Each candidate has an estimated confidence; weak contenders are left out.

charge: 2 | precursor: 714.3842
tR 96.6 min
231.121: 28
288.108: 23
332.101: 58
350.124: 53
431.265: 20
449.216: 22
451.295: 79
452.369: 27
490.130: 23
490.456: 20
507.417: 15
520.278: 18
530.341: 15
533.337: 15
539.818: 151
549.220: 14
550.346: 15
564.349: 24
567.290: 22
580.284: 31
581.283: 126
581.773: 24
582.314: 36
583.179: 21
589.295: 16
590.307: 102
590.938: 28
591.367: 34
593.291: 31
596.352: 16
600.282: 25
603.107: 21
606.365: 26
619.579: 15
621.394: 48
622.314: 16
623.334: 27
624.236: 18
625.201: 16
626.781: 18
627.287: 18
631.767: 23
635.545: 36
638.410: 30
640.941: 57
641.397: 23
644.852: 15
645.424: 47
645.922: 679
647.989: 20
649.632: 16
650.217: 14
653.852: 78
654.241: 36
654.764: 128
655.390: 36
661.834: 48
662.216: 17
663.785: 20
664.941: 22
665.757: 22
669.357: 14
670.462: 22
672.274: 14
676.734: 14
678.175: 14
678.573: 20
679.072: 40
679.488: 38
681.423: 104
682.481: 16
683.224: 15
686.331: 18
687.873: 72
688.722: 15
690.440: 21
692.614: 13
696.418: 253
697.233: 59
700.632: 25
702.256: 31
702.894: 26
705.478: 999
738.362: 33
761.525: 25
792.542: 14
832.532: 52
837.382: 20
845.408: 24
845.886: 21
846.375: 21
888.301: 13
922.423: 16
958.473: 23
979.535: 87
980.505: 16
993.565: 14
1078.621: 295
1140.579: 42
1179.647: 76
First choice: (+304.21)-LDLDAFVTET
Probability: 60%
Fragment annotation: 449.216 y4; 533.337 b2; 979.535 b6; 1078.621 b7; 1179.647 b8

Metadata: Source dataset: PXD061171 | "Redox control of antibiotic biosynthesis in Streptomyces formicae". Sample origin: Streptomyces formicae. Experimental condition: material: whole-cell biomass; medium: SFM agar; time: 5 days growth. Peptides were generated by digestion with trypsin. Spectra from Orbitrap Eclipse, fragmentation method CID.